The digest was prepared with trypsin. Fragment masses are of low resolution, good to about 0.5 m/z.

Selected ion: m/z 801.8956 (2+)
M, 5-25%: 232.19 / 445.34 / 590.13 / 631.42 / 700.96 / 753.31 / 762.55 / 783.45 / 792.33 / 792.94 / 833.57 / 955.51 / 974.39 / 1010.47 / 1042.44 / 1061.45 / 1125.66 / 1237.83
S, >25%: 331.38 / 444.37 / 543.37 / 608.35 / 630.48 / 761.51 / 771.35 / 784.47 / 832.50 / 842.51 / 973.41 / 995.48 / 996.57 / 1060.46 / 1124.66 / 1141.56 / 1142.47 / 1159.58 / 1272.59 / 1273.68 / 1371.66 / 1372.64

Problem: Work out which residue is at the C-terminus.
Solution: It is arginine (R).

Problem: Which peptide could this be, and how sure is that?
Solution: DSYLEYAMSVIVGR (99%)

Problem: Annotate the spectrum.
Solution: 1371.66 [b12+], 444.37 [y4+], 1372.64 [b12+ isotope], 761.51 [y7+], 995.48 [y9+], 832.50 [y8+], 1141.56 [b10-H2O+], 630.48 [y6+], 973.41 [b8+], 1124.66 [y10+], 543.37 [y5+], 1272.59 [b11+], 1273.68 [b11+ isotope], 771.35 [b6+], 331.38 [y3+], 842.51 [b7+], 996.57 [y9+ isotope], 1060.46 [b9+], 608.35 [b5+], 1159.58 [b10+], 1142.47 [b10-H2O+ isotope], 1061.45 [b9+ isotope], 955.51 [b8-H2O+], 1125.66 [y10+ isotope], 762.55 [y7+ isotope], 445.34 [y4+ isotope], 792.94 [parent-H2O++], 833.57 [y8+ isotope], 974.39 [b8+ isotope], 1237.83 [y11+], 753.31 [b6-H2O+], 1042.44 [b9-H2O+], 232.19 [y2+], 700.96 [y12++], 631.42 [y6+ isotope]